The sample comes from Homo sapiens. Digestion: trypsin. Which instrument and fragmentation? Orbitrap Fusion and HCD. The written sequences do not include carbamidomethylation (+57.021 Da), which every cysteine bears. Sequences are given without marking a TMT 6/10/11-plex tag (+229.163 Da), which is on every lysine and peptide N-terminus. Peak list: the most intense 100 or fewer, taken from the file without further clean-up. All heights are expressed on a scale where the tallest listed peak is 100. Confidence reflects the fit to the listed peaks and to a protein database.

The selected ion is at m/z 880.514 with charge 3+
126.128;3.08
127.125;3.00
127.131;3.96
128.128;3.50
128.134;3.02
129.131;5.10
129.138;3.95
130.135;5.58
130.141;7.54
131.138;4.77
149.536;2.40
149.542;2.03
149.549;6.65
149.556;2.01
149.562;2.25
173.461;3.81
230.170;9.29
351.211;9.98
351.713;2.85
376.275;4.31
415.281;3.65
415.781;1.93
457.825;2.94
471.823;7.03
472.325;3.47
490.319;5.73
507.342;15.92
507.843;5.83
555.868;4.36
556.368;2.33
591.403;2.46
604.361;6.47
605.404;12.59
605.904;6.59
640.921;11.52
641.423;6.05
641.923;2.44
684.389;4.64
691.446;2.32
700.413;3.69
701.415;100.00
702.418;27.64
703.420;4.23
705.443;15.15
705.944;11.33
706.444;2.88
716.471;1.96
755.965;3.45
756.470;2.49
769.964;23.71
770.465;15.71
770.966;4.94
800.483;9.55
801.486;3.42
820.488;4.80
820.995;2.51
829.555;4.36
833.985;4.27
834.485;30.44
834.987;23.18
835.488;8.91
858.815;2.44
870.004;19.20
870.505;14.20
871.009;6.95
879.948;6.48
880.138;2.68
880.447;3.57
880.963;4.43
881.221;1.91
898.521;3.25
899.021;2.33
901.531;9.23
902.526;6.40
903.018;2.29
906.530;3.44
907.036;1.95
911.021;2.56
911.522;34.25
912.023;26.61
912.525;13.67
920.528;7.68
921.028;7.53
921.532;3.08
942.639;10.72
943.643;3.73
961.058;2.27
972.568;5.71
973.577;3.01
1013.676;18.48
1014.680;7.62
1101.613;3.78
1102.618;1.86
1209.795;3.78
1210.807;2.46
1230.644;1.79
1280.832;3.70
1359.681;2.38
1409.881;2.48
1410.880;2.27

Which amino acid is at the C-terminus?
It is lysine (K).

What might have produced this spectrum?
EKLIAPVAEEEATVPNNK
Match confidence: highly likely
Other candidates: n/a

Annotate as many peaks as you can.
126.128 is reporter, 127.125 is reporter, 127.131 is reporter, 128.128 is reporter, 128.134 is reporter, 129.131 is reporter, 129.138 is reporter, 130.135 is reporter, 130.141 is reporter, 131.138 is reporter, 230.170 is whole tag, 351.211 is y4^2, 351.713 is y4^2 13C, 376.275 is y1, 415.281 is b3^2, 415.781 is b3^2 13C, 471.823 is b4^2, 472.325 is b4^2 13C, 490.319 is y2, 507.342 is b5^2, 507.843 is b5^2 13C, 555.868 is b6^2, 556.368 is b6^2 13C, 604.361 is y3, 605.404 is b7^2, 605.904 is b7^2 13C, 640.921 is b8^2, 641.423 is b8^2 13C, 641.923 is b8^2 13C2, 684.389 is y4-NH3, 701.415 is y4, 702.418 is y4 13C, 703.420 is y4 13C2, 705.443 is b9^2, 705.944 is b9^2 13C, 706.444 is b9^2 13C2, 716.471 is b2, 769.964 is b10^2, 770.465 is b10^2 13C, 770.966 is b10^2 13C2, 800.483 is y5, 801.486 is y5 13C, 829.555 is b3, 834.485 is b11^2, 834.987 is b11^2 13C, 835.488 is b11^2 13C2, 870.004 is b12^2, 870.505 is b12^2 13C, 871.009 is b12^2 13C2, 901.531 is y6, 911.522 is b13-H2O^2, 912.023 is b13-H2O^2 13C, 912.525 is b13-H2O^2 13C2, 920.528 is b13^2, 921.028 is b13^2 13C, 921.532 is b13^2 13C2, 942.639 is b4, 943.643 is b4 13C, 961.058 is b14-H2O^2, 972.568 is y7, 973.577 is y7 13C, 1013.676 is b5, 1014.680 is b5 13C, 1101.613 is y8, 1102.618 is y8 13C, 1209.795 is b7, 1210.807 is b7 13C, 1230.644 is y9, 1280.832 is b8, 1409.881 is b9, 1410.880 is b9 13C

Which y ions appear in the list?
y1, y2, y3, y4, y5, y6, y7, y8 and y9.

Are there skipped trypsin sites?
1: after K2.

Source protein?
L-lactate dehydrogenase B chain (LDHB, P07195), residues 6 to 23.

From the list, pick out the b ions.
b2, b3, b4, b5, b6, b7, b8, b9, b10, b11, b12 and b13.